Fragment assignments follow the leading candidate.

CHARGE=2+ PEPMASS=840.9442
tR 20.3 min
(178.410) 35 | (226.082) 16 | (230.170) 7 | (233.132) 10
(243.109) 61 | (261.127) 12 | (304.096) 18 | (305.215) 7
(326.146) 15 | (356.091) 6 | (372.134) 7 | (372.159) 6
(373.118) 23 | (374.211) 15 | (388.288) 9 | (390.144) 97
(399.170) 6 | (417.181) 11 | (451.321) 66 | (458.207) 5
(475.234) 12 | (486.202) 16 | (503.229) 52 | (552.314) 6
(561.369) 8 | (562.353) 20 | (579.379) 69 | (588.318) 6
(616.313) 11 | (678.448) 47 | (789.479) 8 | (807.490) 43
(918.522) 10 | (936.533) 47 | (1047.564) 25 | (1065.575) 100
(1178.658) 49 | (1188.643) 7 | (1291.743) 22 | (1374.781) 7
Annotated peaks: y(1) = 451.321 | y(2) = 579.379 | y(3) = 678.448 | y(4) = 807.490 | y(5) = 936.533 | y(6) = 1065.575 | y(7) = 1178.658 | y(8) = 1291.743 | b(2) = 243.109 | b(3) = 390.144 | b(4) = 503.229 | b(5) = 616.313 | y(2)-H2O = 561.369 | y(2)-NH3 = 562.353 | y(4)-H2O = 789.479 | y(5)-H2O = 918.522 | y(6)-H2O = 1047.564 | y(9)-CH4SO = 1374.781 | b(2)-NH3 = 226.082 | b(3)-CH4SO = 326.146 | b(3)-H2O = 372.134 | b(3)-NH3 = 373.118 | b(4)-NH3 = 486.202 | b(5)-CH4SO = 552.314 | a(4) = 475.234 | a(5) = 588.318 | internal M[Oxidation]L-CO = 233.132 | internal M[Oxidation]L = 261.127 | internal M[Oxidation]LI = 374.211 | cleaved tag = 305.215
Potential peptides:
1. NQM[Oxidation]LIEEEVQK[TMTpro] - 0.99
Modifications: oxidation on M3 and a TMTpro tag on K11
Molecular formula: C65[13C]7H122N16[15N]2O25S
Theoretical neutral mass: 1679.8725 Da
Mass error: +0.8 ppm
Intensity explained: 89%
Bonds covered: 9 of 10
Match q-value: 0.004
From protein: Ubiquitin carboxyl-terminal hydrolase isozyme L5 (UCHL5, Q9Y5K5)
Neutral mass: 1679.874 Da
Order not fixed by the main ion series: N1-Q2

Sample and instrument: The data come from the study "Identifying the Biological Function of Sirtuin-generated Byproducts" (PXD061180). organism=Homo sapiens. Sample details: strain: HCT116; material: cell lysate; extract: soluble fraction after 48-58 °C heat gradient; multiplexed treatments: water control, O-acetyl-ADP-ribose, ADP-ribose, nicotinamide, NAD, AMP (1 mM each). Digestion was done with trypsin. Instrument and fragmentation method: Orbitrap Fusion Lumos, HCD.